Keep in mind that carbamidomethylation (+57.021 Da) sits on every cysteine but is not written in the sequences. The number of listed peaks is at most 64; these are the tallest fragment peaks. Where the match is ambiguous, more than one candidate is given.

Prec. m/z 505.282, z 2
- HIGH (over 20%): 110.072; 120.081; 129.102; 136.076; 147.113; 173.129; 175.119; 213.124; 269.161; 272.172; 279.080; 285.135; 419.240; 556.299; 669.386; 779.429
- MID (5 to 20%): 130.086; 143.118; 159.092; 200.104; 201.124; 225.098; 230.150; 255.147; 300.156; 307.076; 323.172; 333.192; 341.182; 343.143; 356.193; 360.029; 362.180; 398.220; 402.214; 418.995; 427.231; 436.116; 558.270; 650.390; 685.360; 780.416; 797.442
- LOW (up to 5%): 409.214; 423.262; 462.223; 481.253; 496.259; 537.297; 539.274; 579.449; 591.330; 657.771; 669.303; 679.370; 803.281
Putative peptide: [Formyl]-LAQIHFPR
Match probability: 90%
Molecular formula: C47H72N14O11
Bond coverage: 6 of 7
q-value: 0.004
Measured neutral mass: 1008.549 Da
Fragment ions: 110.07 immonium H | 120.08 immonium F | 175.12 y1 | 200.10 int. AQ | 213.12 b2 | 255.15 y2-NH3 | 272.17 y2 | 285.14 int. HF | 323.17 b3-H2O | 341.18 b3 | 398.22 int. IHF | 402.21 y3-NH3 | 419.24 y3 | 539.27 y4-NH3 | 556.30 y4 | 591.33 b5 | 669.39 y5 | 780.42 y6-NH3 | 797.44 y6

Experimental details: The specimen is from Mus musculus. The sample: material: small intestine-derived extracellular vesicles; treatment: high-fat diet; extract: ultracentrifugation and sucrose cushion EV pellet. Digest: trypsin. Data were collected on Q Exactive HF.